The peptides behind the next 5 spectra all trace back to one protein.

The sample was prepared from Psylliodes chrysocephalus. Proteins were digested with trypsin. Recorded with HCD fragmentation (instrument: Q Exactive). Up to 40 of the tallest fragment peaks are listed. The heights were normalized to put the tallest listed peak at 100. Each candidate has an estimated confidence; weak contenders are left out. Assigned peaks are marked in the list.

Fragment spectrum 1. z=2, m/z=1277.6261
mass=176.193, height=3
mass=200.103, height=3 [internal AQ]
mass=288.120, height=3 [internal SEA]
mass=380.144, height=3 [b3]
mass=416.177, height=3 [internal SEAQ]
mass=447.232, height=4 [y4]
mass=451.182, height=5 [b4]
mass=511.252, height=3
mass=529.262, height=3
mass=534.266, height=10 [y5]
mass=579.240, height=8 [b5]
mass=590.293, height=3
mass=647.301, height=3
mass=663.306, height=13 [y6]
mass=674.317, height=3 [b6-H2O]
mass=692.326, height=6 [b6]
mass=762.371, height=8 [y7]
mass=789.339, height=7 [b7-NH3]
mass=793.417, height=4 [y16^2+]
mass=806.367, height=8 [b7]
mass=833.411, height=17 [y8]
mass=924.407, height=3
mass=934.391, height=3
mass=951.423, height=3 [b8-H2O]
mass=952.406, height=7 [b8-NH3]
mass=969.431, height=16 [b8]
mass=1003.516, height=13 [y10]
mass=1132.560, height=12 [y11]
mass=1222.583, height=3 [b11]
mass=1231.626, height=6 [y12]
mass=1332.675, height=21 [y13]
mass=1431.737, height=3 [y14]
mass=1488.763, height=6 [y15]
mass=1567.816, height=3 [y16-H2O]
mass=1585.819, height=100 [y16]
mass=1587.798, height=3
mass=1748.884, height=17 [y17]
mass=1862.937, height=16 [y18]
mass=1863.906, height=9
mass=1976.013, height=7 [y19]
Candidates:
- YSEAQLNYPGVTVEGIAVESGQSR - 99%

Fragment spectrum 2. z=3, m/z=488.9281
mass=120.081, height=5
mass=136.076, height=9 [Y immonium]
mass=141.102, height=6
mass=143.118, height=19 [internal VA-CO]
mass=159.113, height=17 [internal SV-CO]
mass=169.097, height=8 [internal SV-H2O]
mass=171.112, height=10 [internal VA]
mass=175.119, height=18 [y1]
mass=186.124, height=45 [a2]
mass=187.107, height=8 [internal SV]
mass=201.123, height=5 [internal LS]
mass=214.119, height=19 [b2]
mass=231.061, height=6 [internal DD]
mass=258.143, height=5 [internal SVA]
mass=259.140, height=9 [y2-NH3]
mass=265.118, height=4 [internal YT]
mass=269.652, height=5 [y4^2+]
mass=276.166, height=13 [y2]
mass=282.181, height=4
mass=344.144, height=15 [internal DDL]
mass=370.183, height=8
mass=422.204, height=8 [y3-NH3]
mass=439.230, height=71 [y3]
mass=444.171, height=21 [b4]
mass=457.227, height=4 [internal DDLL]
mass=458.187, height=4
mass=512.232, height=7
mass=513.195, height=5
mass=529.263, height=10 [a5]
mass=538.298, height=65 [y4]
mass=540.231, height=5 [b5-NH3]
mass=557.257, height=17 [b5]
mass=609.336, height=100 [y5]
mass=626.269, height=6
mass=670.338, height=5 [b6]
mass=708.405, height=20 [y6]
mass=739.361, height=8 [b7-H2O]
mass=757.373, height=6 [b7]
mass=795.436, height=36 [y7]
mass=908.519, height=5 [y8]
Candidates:
- NVDDLLSVAVYTR - 99%

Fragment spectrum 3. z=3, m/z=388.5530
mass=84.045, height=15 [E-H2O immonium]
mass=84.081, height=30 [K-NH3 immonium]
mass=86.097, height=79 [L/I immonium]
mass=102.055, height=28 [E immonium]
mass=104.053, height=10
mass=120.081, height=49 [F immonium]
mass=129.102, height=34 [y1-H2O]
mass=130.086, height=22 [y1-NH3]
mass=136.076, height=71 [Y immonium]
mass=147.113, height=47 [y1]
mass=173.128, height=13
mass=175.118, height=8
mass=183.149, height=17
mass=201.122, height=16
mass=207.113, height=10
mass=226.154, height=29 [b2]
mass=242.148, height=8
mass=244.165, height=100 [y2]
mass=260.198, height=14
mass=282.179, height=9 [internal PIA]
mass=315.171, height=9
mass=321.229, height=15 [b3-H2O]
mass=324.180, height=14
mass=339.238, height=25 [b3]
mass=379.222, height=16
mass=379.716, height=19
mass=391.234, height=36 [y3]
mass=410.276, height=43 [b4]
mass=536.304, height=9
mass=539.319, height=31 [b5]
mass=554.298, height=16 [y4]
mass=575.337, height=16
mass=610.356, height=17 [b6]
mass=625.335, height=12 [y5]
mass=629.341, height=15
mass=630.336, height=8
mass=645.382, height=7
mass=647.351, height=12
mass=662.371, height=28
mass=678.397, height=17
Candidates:
- KPIAEAYFPK - 99%

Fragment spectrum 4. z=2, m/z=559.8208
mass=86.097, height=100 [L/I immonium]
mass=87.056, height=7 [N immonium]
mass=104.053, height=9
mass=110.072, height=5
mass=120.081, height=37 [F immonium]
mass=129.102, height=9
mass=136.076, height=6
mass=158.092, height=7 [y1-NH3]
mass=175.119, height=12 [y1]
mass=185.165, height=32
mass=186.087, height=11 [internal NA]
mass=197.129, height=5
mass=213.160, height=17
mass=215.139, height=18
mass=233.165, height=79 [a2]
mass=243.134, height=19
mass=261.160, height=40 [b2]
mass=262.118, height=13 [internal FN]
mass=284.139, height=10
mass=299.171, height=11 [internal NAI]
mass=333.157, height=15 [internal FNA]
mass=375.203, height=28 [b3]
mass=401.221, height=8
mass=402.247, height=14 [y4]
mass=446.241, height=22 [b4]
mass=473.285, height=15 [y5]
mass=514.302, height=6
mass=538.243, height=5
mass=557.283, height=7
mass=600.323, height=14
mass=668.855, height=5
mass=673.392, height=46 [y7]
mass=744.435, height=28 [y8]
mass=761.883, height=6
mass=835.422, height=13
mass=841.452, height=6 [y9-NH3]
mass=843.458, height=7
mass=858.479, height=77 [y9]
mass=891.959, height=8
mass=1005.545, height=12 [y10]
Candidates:
- IFNAISAGVAR - 99%

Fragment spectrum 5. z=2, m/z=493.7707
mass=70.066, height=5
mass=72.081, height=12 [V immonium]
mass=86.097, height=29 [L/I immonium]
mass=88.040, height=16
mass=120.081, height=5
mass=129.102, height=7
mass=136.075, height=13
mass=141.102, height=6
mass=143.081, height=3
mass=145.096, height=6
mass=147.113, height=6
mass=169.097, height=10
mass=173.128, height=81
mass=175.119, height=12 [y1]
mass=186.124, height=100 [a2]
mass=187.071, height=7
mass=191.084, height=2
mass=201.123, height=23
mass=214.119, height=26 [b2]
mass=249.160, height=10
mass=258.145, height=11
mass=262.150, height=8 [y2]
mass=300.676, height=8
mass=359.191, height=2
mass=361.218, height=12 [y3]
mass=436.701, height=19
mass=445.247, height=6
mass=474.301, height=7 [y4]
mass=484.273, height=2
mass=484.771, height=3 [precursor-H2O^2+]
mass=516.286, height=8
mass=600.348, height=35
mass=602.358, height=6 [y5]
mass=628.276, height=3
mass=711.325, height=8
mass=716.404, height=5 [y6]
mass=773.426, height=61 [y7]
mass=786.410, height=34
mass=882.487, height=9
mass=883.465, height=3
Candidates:
- NVGNQIVSR - 99%

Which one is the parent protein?
Tyrosinase copper-binding domain-containing protein (PSYICH_LOCUS2862, A0A9P0CNQ5).

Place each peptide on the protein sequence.
NVGNQIVSR (43-51), NVDDLLSVAVYTR (105-117), KPIAEAYFPK (265-274), IFNAISAGVAR (317-327), YSEAQLNYPGVTVEGIAVESGQSR (422-445).

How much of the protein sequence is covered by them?
67 of its 685 residues (10%).